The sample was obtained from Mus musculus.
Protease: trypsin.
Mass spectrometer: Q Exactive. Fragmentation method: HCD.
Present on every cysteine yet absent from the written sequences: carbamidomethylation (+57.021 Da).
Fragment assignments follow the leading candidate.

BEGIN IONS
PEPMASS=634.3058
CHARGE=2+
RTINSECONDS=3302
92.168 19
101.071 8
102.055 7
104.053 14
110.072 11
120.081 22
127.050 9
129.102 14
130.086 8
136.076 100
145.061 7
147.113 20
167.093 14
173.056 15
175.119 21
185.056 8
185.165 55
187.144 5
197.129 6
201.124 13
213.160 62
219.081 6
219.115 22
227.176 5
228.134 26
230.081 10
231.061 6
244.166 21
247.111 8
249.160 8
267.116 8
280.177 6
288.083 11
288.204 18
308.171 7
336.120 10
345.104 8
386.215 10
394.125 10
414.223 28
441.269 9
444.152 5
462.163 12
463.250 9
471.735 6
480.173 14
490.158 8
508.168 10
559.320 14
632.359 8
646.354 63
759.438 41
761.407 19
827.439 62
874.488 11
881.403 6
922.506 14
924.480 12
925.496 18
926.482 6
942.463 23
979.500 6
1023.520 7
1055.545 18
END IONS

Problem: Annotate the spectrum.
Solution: 147.113 y1, 244.166 y2, 632.359 y6, 761.407 y7, 874.488 y8, 231.061 b2, 394.125 b3, 129.102 y1-H2O, 130.086 y1-NH3, 308.171 y6-NH3++, 102.055 imm E, 136.076 imm Y

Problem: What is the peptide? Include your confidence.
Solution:
1. DDYLETLSSPK (0.99)

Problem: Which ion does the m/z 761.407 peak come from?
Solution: m/z 761.407, ion y7, the last 7 residues (ETLSSPK), charge 1+.

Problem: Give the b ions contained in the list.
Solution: b2 and b3.